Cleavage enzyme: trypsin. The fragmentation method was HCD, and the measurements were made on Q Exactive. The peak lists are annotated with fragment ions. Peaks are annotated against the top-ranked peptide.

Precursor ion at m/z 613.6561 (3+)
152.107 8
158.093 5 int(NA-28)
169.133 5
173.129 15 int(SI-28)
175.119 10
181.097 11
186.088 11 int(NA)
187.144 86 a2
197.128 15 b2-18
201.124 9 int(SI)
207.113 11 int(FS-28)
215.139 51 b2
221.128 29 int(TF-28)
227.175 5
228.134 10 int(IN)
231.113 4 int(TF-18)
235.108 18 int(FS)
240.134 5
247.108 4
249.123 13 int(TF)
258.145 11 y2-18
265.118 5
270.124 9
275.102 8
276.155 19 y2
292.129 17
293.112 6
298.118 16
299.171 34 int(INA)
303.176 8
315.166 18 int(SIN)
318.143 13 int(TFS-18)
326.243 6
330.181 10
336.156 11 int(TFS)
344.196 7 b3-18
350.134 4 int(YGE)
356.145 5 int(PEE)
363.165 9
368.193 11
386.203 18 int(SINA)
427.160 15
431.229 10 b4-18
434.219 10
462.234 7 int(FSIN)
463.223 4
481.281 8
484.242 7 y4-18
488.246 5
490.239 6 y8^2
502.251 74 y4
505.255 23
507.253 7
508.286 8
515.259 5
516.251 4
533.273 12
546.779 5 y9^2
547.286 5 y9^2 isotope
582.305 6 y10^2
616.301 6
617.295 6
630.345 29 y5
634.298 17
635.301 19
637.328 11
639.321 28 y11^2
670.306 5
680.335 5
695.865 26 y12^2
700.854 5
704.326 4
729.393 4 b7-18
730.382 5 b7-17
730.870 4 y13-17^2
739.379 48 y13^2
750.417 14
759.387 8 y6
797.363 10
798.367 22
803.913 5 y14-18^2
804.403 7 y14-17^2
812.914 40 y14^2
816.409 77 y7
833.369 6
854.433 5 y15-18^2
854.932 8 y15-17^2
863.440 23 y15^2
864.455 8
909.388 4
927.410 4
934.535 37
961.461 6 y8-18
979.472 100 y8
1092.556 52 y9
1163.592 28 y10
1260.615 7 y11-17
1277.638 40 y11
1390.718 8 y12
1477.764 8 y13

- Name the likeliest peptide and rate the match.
  ITFSINALYGEKPEEK (very high, 99%)
Further peaks fit a co-eluting peptide: YQALLEGYLR/2 at m/z 613.33, with 175.12 -> y1; 292.13 -> b2; 363.17 -> b3; 508.29 -> y4; 637.33 -> y5; 750.42 -> y6; 934.54 -> y8